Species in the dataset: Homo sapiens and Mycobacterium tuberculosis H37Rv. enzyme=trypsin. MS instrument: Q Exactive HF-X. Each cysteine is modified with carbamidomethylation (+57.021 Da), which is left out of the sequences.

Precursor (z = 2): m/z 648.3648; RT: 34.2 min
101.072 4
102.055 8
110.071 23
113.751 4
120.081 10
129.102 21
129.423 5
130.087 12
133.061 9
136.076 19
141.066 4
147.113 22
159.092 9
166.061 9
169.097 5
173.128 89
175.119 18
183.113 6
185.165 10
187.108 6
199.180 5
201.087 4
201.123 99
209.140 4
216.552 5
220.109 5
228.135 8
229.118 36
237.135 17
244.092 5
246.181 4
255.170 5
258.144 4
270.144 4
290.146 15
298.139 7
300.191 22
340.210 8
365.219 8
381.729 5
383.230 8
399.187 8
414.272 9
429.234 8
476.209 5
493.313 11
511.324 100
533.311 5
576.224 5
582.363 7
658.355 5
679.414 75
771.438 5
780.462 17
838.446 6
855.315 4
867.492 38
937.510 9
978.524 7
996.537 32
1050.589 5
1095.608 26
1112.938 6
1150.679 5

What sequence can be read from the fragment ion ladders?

The neutral mass of the precursor (m/z 648.3648, 2+) is 1294.715 Da.

y-ion series, C-terminus onward, starting at 19.018 (water plus a proton):
y1 147.113: +128.095 = K
y 414.272: +267.159 = a gap, left open
y 511.324: +97.052 = P
y 582.363: +71.039 = A
y 679.414: +97.051 = P
y 780.462: +101.048 = T
y 867.492: +87.030 = S
y 996.537: +129.045 = E
y 1095.608: +99.071 = V
Beyond the last y ion, up to the whole peptide (MH+): 200.11 = a gap (could be L/I + S, or T + V, in either order)

The b ions, taken from the N-terminus, build up from a proton (1.007):
b2 201.123: +200.116 = a gap (could be L/I + S, or T + V, in either order)
b3 300.191: +99.068 = V
b4 429.234: +129.043 = E

That gives [200.116]VESTPAP[267.159]K; these steps do not settle the rest.

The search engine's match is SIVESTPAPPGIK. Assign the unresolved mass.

SI weighs 200.116, for the gap of 200.116.
PGI weighs 267.158, for the gap of 267.159.
Whole peptide: calculated 1294.713 Da, measured 1294.715.

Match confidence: very strong
Labelled peaks:
147.11 y1
414.27 y4
511.32 y5
582.36 y6
679.41 y7
340.21 y7++
780.46 y8
867.49 y9
996.54 y10
1095.61 y11
201.12 b2
300.19 b3
429.23 b4
129.10 y1-H2O
130.09 y1-NH3
381.73 y8-H2O++
978.52 y10-H2O
183.11 b2-H2O
173.13 a2
169.10 int. PA
229.12 int. VE
270.14 int. TPA
365.22 int. PPGI
533.31 int. PAPPGI
102.06 immonium E